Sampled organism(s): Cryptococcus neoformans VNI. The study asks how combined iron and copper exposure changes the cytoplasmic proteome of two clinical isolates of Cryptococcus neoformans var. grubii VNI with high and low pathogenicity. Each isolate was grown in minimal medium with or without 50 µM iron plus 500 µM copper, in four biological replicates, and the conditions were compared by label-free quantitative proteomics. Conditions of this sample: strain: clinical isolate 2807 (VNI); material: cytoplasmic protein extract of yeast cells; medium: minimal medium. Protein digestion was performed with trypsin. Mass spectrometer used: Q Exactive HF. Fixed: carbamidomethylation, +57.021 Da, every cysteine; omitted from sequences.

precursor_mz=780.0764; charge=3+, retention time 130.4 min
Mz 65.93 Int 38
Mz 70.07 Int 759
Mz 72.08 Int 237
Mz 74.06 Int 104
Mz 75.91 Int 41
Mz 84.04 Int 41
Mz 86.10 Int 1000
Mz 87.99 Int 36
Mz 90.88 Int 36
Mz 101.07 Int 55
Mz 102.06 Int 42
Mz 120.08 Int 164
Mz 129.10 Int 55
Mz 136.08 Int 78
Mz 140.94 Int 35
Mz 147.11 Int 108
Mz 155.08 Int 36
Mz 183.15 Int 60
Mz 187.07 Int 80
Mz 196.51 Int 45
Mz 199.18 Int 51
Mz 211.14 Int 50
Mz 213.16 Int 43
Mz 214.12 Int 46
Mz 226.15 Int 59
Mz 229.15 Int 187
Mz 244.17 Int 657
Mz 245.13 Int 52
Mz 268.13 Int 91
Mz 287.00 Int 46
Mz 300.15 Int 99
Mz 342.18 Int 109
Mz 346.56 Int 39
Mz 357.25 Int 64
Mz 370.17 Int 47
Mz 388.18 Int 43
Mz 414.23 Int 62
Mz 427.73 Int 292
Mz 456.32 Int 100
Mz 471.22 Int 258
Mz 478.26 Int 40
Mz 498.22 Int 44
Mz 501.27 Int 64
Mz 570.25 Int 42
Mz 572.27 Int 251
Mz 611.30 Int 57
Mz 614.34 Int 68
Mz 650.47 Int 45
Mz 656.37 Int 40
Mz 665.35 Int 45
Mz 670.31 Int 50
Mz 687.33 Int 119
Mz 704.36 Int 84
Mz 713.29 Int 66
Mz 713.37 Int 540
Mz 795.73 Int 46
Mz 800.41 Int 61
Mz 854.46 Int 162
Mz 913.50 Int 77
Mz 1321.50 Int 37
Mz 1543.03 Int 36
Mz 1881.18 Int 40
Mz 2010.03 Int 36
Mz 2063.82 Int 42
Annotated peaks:
147.11,y_1
74.06,y_1^2
244.17,y_2
357.25,y_3
456.32,y_4
854.46,y_8
427.73,y_8^2
478.26,y_9^2
713.37,y_13^2
187.07,b_2
300.15,b_3
687.33,b_7
800.41,b_8
913.50,b_9
129.10,y_1-H2O
226.15,y_2-H2O
342.18,y_6-NH3^2
704.36,y_13-H2O^2
570.25,b_6-H2O
670.31,b_7-NH3
155.08,int(PG)
183.15,int(LP-CO)
211.14,int(LP)
213.16,int(VL)
214.12,int(NV)
245.13,int(PF)
388.18,int(SSNV)
414.23,int(SNVL)
471.22,int(PPFE)
498.22,int(PGEDV)
572.27,int(PPFET)
611.30,int(PGEDVL)
70.07,imm(P)
72.08,imm(V)
84.04,imm(E-H2O)
86.10,imm(L/I)
102.06,imm(E)
120.08,imm(F)
Candidate sequences: {"ADLSSNVLLPPFETPGEDVLPK": "very strong"}
Modified residues: none
Monoisotopic mass: 2337.2104 Da
Matched intensity: 82%
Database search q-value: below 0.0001
Protein match: Histidine biosynthesis trifunctional protein (CNAG_06830, J9VJK6)
Position in protein: 472-493
Protein's organism: Cryptococcus neoformans
Order not shown by the fragments: A1-D2, S4-V7, P10-E13, P15-D18